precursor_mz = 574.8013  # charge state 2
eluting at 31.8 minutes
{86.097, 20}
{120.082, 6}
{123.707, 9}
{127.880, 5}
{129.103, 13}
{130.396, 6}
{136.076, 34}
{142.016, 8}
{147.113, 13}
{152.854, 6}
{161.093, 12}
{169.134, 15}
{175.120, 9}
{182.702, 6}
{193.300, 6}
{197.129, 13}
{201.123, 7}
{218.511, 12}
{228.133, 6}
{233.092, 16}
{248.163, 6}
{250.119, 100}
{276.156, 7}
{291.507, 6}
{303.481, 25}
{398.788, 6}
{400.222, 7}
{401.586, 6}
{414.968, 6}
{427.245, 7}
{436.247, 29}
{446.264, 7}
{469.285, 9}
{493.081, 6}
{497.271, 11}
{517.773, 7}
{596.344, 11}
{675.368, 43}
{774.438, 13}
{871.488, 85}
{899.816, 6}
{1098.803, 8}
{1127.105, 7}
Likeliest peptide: NYPVTQAVEK (firm, 99%)
Error: +0.6 ppm | Intensity explained: 66% | Bond coverage: 7 of 9 | Observed mass: 1147.588 Da | Residues whose order the peaks leave open: T5-Q6, A7-V8
Ion assignments: 129.10 [y1-H2O]; 136.08 [immonium Y]; 147.11 [y1]; 169.13 [internal-PV-CO]; 197.13 [internal-PV]; 201.12 [internal-VT]; 250.12 [a2]; 276.16 [y2]; 400.22 [internal-VTQA]; 427.25 [y8-H2O++]; 436.25 [y8++]; 446.26 [y4]; 497.27 [internal-PVTQA]; 517.77 [y9++]; 596.34 [internal-PVTQAV]; 675.37 [y6]; 774.44 [y7]; 871.49 [y8]

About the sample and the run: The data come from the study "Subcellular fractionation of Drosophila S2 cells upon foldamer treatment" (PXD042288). Species of origin: Drosophila melanogaster. Recorded for this sample: material: cultured cells; medium: Schneider's Drosophila medium; time: 48 h. Proteins were subjected to digestion with trypsin. Spectra were recorded on Q Exactive HF using HCD fragmentation.